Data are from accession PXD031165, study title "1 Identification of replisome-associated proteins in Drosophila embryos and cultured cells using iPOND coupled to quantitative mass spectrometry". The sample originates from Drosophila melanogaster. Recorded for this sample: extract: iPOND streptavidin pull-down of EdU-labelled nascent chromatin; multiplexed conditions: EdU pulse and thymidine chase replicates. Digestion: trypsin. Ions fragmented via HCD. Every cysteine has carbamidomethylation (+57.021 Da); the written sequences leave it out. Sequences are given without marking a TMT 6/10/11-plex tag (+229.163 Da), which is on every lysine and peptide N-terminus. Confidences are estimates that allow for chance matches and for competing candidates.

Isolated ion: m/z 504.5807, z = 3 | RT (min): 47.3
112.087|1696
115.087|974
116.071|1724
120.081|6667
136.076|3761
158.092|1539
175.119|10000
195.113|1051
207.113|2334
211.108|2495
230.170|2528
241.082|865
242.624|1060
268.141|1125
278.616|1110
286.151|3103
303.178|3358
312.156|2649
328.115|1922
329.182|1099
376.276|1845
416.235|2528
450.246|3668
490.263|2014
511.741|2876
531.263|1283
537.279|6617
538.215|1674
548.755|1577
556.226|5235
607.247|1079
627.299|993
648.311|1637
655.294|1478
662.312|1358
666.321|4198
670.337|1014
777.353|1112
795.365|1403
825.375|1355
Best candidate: ADDRYGDVTDR
Conf.: 99%
Precursor mass error: -0.8 ppm
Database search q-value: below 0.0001
Protein: RE24907p (Saf-B, Q8IGV1)
Protein positions: 679-689
Species: Drosophila melanogaster
Peak assignments: 175.119 = y1 +R; 490.263 = y4 +VTD; 662.312 = y6 +GD; 825.375 = y7 +Y; 548.755 = y9 2+ +DR; 416.235 = b2 +AD; 531.263 = b3 +D; 511.741 = b7 2+; 158.092 = y1-NH3; 670.337 = b4-NH3; 112.087 = imm R-NH3; 136.076 = imm Y; 230.170 = cleaved tag